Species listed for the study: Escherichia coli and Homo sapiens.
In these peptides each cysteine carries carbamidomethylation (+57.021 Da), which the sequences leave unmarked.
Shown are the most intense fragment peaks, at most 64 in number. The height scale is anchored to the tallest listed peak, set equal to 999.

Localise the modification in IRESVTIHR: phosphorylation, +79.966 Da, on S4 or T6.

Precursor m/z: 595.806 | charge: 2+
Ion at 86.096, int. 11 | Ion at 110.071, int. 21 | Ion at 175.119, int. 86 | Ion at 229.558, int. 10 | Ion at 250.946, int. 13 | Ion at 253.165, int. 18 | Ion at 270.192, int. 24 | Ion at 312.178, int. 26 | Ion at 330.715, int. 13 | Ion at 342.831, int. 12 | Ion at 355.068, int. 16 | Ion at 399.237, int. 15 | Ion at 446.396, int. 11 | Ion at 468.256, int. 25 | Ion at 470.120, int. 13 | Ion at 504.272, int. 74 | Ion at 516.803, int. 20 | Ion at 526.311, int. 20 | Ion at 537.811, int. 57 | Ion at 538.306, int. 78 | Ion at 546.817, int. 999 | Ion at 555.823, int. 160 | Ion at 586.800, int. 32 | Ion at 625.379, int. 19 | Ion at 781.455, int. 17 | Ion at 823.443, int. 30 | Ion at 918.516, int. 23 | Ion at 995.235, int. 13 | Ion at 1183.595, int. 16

Supporting ion data: y4 at 526.311 and y5 at 625.379. Fit: S4, not T6. It is on S4, making the peptide IRES(+79.97)VTIHR.

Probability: 99%
Interpreted peaks:
86.096	imm(L/I)
110.071	imm(H)
175.119	y1
253.165	b2-NH3
270.192	b2
312.178	y2
399.237	b3
468.256	b4-H3PO4
526.311	y4
546.817	p-H3PO4²⁺
586.800	p-H2O²⁺
625.379	y5
781.455	b7-H3PO4
823.443	y7-H3PO4
918.516	b8-H3PO4